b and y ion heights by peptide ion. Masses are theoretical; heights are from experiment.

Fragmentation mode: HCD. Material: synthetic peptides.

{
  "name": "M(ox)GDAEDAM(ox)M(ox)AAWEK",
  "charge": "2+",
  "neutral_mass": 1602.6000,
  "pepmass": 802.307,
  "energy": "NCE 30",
  "peak_mz": [147.1128,205.0641,276.1554,320.0911,391.1282,462.2347,520.1708,533.2719,604.3090,635.1978,751.3444,898.3798,969.4169,1071.3428,1084.4438,1213.4863,1284.5236],
  "I": [42,78,36,100,35,77,18,39,27,9,20,19,24,7,34,16,16],
  "ion": ["y1","b2","y2","b3","b4","y3","b5","y4","y5","b6","y6","y7","y8","b10","y9","y10","y11"]
}

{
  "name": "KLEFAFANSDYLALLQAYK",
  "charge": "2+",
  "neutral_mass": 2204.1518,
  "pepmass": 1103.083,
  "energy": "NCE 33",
  "peak_mz": [147.1128,310.1761,371.2289,381.2133,509.2718,518.2973,589.3344,622.3559,735.4399,735.8668,736.4028,806.4771,807.4399,921.4828,1082.6245,1123.5419,1284.6835,1398.7263,1469.7634,1470.7263,1616.8319],
  "I": [67,100,78,78,90,21,89,96,38,41,99,63,68,21,67,37,40,73,81,82,31],
  "ion": ["y1","y2","b3","y3","y4","b4","b5","y5","y6","b13++","b6","y7","b7","b8","y9","b10","y11","y12","y13","b13","y14"]
}

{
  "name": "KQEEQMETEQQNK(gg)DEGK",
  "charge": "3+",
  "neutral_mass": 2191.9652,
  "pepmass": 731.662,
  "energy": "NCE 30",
  "peak_mz": [147.1128,204.1343,257.1608,322.1559,333.1768,345.6745,386.2034,387.6762,402.6960,448.2038,452.1975,466.7253,502.7213,515.2460,530.7545,567.2426,595.2758,631.2719,643.3046,645.7997,690.3417,695.3012,710.3210,752.3226,774.3451,775.8412,804.3846,839.8705,873.3916,903.3876,904.3918,930.9051,932.4432,968.9131,995.4263,1004.4354,1023.9371,1032.9424,1060.5018,1133.4779,1189.5443,1261.5365,1290.5920,1389.5951,1419.6346,1503.6381,1550.6752],
  "I": [13,66,9,9,39,3,15,3,9,52,14,8,23,19,18,10,11,11,60,24,42,14,11,3,64,10,100,3,14,77,29,18,63,14,7,43,9,13,35,43,17,16,16,5,6,2,2],
  "ion": ["y1","y2","b2","b5++","y3","y5++","b3","b6++","y6++","y4","b7++","y7++","b8++","b4","y8++","b9++","y9++","b10++","b5","y10++","y5","b11++","y11++","b12++","b6","y12++","y6","y13++","b13++","b7","y14++","b14++","y7","y15++","b15++","b8","b16++","y16++","y8","b9","y9","b10","y10","b11","y11","b12","y12"]
}

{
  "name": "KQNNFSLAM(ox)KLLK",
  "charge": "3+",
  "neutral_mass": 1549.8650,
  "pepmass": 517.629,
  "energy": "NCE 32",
  "peak_mz": [147.1128,257.1608,260.1969,316.6612,324.7093,360.1772,360.2278,371.2037,373.2809,416.7699,452.2378,485.2467,501.3759,533.8201,589.8030,590.8416,632.3151,648.4113,702.8870,711.8923,719.4484,903.4683,919.5645,1050.5037],
  "I": [51,3,24,3,6,10,25,18,17,13,3,36,21,9,3,28,31,39,3,3,100,4,32,5],
  "ion": ["y1","b2","y2","b5++","y5++","b6++","y6++","b3","y3","y7++","b8++","b4","y4","y9++","b10++","y10++","b5","y5","b12++","y12++","y6","b8","y8","b9"]
}

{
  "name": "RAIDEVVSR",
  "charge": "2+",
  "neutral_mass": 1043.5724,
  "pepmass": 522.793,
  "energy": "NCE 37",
  "peak_mz": [175.1190,262.1510,361.2194,456.2565,460.2878,585.2991,589.3304,684.3675,704.3574,783.4359,817.4414,870.4680,888.4785],
  "I": [100,15,7,71,22,54,71,56,27,22,34,20,59],
  "ion": ["y1","y2","y3","b4","y4","b5","y5","b6","y6","b7","y7","b8","y8"]
}